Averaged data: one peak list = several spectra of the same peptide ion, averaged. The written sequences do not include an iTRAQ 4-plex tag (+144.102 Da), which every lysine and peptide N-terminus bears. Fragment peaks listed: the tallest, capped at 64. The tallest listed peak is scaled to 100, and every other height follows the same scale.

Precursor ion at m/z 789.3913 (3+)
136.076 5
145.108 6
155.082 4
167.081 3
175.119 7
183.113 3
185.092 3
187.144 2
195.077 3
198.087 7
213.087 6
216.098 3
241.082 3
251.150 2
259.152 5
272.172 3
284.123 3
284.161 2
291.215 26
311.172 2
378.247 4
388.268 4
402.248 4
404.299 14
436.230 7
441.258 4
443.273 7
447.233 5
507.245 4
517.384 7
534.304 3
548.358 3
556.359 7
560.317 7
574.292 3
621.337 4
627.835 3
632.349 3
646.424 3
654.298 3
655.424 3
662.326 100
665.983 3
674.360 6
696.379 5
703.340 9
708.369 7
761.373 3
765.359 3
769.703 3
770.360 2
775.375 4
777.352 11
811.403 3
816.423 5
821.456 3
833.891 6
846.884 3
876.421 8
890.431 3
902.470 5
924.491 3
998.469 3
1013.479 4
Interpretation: STNINLDVGENDELSSYVPR
P(correct): 99%
Molecular formula: C97[13C]3H160N27[15N]O38
Matched intensity: 16%
Cleavages seen: 10 of 19
Annotated peaks: 136.08 = imm. Y | 145.11 = tag ion | 175.12 = y1 | 272.17 = y2 | 311.17 = y5++ | 447.23 = b3 | 534.30 = y4 | 560.32 = b4 | 621.34 = y5 | 674.36 = b5 | 708.37 = y6 | 821.46 = y7 | 902.47 = b7

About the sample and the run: The sample derives from Plasmodium falciparum. These are HCD spectra.